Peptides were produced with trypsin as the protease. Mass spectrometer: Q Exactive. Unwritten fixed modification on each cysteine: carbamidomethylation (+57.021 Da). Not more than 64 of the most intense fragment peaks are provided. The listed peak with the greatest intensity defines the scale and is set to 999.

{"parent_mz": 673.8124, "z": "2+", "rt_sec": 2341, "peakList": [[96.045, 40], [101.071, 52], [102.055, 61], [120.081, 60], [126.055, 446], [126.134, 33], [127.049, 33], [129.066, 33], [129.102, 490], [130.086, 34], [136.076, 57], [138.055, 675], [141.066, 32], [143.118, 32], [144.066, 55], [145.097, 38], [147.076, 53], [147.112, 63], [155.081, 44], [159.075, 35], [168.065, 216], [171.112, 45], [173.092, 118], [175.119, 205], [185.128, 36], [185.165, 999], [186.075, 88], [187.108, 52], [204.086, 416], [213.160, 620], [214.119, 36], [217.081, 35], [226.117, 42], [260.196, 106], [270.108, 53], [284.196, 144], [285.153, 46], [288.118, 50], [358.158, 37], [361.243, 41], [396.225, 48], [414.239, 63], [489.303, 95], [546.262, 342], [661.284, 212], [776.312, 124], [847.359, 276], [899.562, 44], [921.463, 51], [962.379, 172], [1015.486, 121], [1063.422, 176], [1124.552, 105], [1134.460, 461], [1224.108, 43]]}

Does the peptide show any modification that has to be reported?
Modifications to report: none.

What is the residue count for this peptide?
Peptide length = 13 residues.

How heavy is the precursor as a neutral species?
The m/z less the proton mass (1.00728), all multiplied by 2, is 1345.610 Da.

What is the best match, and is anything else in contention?
IVATDADDGENAR
Est. probability: 99%
Also possible: -

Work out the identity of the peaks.
  102.055 immonium E
  143.118 int(VA-CO)
  145.097 int(AT-CO)
  155.081 int(AT-H2O)
  171.112 int(VA)
  173.092 int(AT)
  175.119 y1
  185.165 a2
  213.160 b2
  217.081 int(TD)
  270.108 int(ATD-H2O)
  284.196 b3
  288.118 int(ATD)
  546.262 y5
  661.284 y6
  776.312 y7
  847.359 y8
  962.379 y9
  1063.422 y10
  1134.460 y11